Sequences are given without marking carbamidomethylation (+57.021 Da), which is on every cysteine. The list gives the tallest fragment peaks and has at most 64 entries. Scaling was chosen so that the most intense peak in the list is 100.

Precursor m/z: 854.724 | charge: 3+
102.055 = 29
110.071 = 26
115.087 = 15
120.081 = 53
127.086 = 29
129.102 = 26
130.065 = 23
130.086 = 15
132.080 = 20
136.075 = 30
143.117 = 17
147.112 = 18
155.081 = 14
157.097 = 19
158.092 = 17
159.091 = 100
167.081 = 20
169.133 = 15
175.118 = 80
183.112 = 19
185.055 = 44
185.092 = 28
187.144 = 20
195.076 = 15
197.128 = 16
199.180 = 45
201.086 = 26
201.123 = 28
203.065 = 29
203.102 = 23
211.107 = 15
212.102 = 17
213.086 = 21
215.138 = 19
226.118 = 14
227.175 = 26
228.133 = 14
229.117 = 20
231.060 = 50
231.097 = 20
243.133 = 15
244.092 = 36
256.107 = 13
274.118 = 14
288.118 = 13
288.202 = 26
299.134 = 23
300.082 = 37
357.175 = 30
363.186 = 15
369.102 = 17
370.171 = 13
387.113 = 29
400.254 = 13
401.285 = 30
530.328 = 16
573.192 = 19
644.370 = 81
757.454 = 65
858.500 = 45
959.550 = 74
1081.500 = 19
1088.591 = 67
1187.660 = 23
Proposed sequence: DDSSWGDGGPSNAEVETTINEILR
Estimated confidence: highly likely, 90%
Could also be: none
Calculated mass: 2561.1518 Da; Share of listed intensity explained: 76%; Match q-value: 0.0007; Protein match: Bm8921 (Bm8921, A0A0J9XNK3); Precursor neutral mass: 2561.150 Da
Annotation:
102.06: E immonium
127.09: int. GP-CO
155.08: int. GP
157.10: int. PS-CO
158.09: y1-NH3
159.09: W immonium
167.08: int. PS-H2O
175.12: y1
185.09: int. PS
187.14: int. TI-CO
197.13: int. TI-H2O
199.18: int. IL-CO
201.09: int. AE
201.12: int. EV-CO
203.07: a2
203.10: int. TT
211.11: int. EV-H2O
212.10: int. GGP
213.09: int. ET-H2O
215.14: int. TI
227.18: int. IL
228.13: int. IN
229.12: int. EV
231.06: b2
231.10: int. ET
243.13: int. EI
244.09: int. NE
256.11: int. SW-H2O
274.12: int. SW
288.20: y2
299.13: int. PSN
300.08: b3-H2O
357.18: int. INE
370.17: int. PSNA
387.11: b4-H2O
401.29: y3
530.33: y4
573.19: b5-H2O
644.37: y5
757.45: y6
858.50: y7
959.55: y8
1088.59: y9
1187.66: y10

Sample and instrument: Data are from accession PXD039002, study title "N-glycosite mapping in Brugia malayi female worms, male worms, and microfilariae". The sample was obtained from Brugia malayi. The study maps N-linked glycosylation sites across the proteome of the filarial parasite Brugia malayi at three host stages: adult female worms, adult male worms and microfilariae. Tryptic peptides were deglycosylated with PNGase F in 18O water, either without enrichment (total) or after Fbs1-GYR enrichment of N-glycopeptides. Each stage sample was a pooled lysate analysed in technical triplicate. The sample: material: microfilariae; time: microfilariae; treatment: PNGase F deglycosylation in 18O water; extract: total tryptic peptides (no enrichment). The peptides result from digestion with trypsin. Which instrument and fragmentation? Q Exactive and HCD.